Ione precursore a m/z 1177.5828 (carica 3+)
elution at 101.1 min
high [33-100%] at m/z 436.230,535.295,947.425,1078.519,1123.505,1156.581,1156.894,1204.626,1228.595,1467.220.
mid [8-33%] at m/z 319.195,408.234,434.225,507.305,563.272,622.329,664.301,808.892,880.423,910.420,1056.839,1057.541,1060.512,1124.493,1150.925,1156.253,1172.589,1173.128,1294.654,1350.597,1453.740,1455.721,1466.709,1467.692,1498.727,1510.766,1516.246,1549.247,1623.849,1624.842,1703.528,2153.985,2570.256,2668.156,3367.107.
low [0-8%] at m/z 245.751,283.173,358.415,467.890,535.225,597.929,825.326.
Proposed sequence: AQVHVSEEGGEPEAM(ox)LQVLGPKPALPEGTEDTAK, 90%
PTMs: oxidation on M15
Matched intensity: 54%
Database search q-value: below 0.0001
Measured neutral mass: 3529.727 Da
Labelled peaks: int. GPK 283.173, y3 319.195, a4 408.234, y4 434.225, b4 436.230, a5 507.305, b5 535.295, y5 563.272, b6 622.329, b8 880.423, y9 947.425, y10 1060.512, b11 1123.505, prec-CH4SO³⁺ 1156.253, y23²⁺ 1204.626, y12 1228.595, y14 1453.740, y29²⁺ 1498.727, y15 1510.766, b30²⁺ 1549.247, y16 1623.849, y16+i 1624.842

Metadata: The sample material stems from Mus musculus. Sample details: strain: Pkd1 flox/flox; Pax8rtTA; TetOCre; material: primary kidney cell culture; extract: anti-Anks3 immunoprecipitate, 75 kDa gel band. Protease: trypsin. Measurements were performed with Q Exactive Plus as the instrument.